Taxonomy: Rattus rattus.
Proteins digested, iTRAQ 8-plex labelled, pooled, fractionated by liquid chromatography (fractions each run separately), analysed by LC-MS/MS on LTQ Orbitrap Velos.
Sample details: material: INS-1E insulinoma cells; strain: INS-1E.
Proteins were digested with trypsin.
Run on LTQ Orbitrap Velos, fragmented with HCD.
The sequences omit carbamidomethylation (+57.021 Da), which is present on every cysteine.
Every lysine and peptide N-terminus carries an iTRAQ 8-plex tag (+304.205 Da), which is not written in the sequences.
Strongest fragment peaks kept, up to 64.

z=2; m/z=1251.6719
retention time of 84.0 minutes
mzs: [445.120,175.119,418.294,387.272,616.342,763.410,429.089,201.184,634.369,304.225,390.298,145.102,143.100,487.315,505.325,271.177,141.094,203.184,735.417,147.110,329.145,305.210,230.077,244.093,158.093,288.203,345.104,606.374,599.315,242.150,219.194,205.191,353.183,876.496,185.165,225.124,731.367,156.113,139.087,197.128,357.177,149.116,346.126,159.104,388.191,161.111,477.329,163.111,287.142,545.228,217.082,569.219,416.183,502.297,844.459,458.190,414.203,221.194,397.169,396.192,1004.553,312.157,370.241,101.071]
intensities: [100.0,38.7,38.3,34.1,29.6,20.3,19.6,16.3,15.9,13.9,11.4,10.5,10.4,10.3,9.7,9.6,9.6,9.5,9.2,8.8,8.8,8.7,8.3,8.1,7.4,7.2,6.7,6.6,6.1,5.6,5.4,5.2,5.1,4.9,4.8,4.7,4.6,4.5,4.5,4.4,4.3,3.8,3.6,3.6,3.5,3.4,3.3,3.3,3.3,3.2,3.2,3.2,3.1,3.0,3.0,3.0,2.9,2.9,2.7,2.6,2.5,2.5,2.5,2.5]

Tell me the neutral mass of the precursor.
2501.329 Da = 2 × (m/z − 1.00728).

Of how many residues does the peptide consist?
It has 19 residues.

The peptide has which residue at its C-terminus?
R, that is, arginine.

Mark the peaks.
y1 175.119
y2 288.203
y3 387.272
y4 502.297
y5 616.342
y6 731.367
y7 844.459
b1 418.294
b2 505.325
b3 634.369
b4 763.410
b5 876.496
b6 1004.553
y1-NH3 158.093
y2-NH3 271.177
y3-NH3 370.241
y5-NH3 599.315
b2-H2O 487.315
a1 390.298
a2 477.329
a3 606.374
a4 735.417
int SE 217.082
int DN 230.077
int LQ 242.150
int DQ 244.093
int NDV 329.145
int DND 345.104
int SEE 346.126
int LDQ 357.177
int QGLD 414.203
int LDND 458.190
immonium Q 101.071
whole tag 305.210

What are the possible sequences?
1) LSEELQGLDQLQLDNDVLR (0.99)

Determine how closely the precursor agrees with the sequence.
Against the calculated m/z of 1251.6713, the error is +0.5 ppm.

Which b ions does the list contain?
b1, b2, b3, b4, b5 and b6.

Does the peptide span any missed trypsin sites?
Zero.

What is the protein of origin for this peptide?
Upstream stimulatory factor 1 (Usf1, Q5HZX6, Rattus norvegicus), residues 261 to 279.